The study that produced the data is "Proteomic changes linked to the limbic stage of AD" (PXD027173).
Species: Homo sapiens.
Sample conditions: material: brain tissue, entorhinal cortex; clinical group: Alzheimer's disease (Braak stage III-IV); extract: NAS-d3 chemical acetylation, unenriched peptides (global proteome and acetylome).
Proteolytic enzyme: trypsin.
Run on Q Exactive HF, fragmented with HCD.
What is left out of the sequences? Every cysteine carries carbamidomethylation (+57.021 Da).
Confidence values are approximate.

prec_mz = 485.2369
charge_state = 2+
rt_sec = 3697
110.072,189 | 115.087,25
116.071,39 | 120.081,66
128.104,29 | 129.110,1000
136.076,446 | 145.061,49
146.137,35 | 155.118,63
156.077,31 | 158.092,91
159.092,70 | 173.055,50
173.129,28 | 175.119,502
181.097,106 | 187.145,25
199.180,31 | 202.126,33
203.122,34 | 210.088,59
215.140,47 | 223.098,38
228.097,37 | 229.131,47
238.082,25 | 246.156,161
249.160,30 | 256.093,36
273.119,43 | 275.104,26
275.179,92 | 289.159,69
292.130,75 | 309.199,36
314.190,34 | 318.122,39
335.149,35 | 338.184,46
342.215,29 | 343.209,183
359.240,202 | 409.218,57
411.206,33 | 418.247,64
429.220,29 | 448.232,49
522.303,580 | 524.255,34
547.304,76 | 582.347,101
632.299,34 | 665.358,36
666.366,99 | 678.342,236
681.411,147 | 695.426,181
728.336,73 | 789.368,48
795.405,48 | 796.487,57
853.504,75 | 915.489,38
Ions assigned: y1 +R at 175.12, y2 +C at 335.15, y3 +I at 448.23, y4 +V at 547.30, y5 +M at 678.34, b2 +YQ at 292.13, y1-NH3 at 158.09, y2-NH3 at 318.12, y6-NH3 at 789.37, b2-NH3 at 275.10, Imm-Y at 136.08
What it could be:
1. YQMVICR, 0.99
Elemental formula: C41H68N12O11S2
Calculated monoisotopic mass: 968.4572 Da
Protein match: EPM2A-interacting protein 1 (EPM2AIP1, Q7L775)
Precursor neutral mass: 968.459 Da